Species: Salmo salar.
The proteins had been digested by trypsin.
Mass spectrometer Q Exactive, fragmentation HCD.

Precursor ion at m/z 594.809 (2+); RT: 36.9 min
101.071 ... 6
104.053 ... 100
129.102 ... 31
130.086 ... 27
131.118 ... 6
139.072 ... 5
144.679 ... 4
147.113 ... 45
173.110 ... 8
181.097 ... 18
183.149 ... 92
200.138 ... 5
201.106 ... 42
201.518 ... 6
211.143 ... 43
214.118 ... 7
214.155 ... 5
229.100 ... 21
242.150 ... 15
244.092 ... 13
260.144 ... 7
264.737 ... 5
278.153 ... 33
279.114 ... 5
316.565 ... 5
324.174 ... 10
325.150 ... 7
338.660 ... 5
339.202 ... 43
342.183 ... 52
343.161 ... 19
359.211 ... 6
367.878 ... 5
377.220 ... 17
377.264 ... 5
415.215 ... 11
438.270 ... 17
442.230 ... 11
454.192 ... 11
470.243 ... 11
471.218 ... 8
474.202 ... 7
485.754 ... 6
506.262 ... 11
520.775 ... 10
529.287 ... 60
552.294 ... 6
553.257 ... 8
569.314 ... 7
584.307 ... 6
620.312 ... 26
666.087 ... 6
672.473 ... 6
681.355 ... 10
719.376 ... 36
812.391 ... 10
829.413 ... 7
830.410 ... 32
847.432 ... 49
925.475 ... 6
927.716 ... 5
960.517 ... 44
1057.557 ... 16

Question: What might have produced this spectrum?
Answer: MPLQVNEVMK
Conf.: very high

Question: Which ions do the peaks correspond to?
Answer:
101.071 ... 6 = imm Q
104.053 ... 100 = imm M
129.102 ... 31 = y1-H2O
130.086 ... 27 = y1-NH3
131.118 ... 6 = n/a
139.072 ... 5 = n/a
144.679 ... 4 = n/a
147.113 ... 45 = y1
173.110 ... 8 = n/a
181.097 ... 18 = n/a
183.149 ... 92 = internal PL-CO
200.138 ... 5 = n/a
201.106 ... 42 = a2
201.518 ... 6 = n/a
211.143 ... 43 = internal PL
214.118 ... 7 = internal VN
214.155 ... 5 = internal LQ-CO
229.100 ... 21 = b2
242.150 ... 15 = internal LQ
244.092 ... 13 = internal NE
260.144 ... 7 = y2-H2O
264.737 ... 5 = n/a
278.153 ... 33 = y2
279.114 ... 5 = n/a
316.565 ... 5 = n/a
324.174 ... 10 = b3-H2O
325.150 ... 7 = internal VNE-H2O
338.660 ... 5 = n/a
339.202 ... 43 = internal PLQ
342.183 ... 52 = b3
343.161 ... 19 = internal VNE
359.211 ... 6 = y3-H2O
367.878 ... 5 = n/a
377.220 ... 17 = y3
377.264 ... 5 = n/a
415.215 ... 11 = y7-H2O++
438.270 ... 17 = internal PLQV
442.230 ... 11 = internal VNEV
454.192 ... 11 = n/a
470.243 ... 11 = b4
471.218 ... 8 = internal QVNE
474.202 ... 7 = internal NEVM
485.754 ... 6 = n/a
506.262 ... 11 = y4
520.775 ... 10 = y9-NH3++
529.287 ... 60 = y9++
552.294 ... 6 = n/a
553.257 ... 8 = n/a
569.314 ... 7 = b5
584.307 ... 6 = n/a
620.312 ... 26 = y5
666.087 ... 6 = n/a
672.473 ... 6 = n/a
681.355 ... 10 = internal PLQVNE
719.376 ... 36 = y6
812.391 ... 10 = b7
829.413 ... 7 = y7-H2O
830.410 ... 32 = y7-NH3
847.432 ... 49 = y7
925.475 ... 6 = n/a
927.716 ... 5 = n/a
960.517 ... 44 = y8
1057.557 ... 16 = y9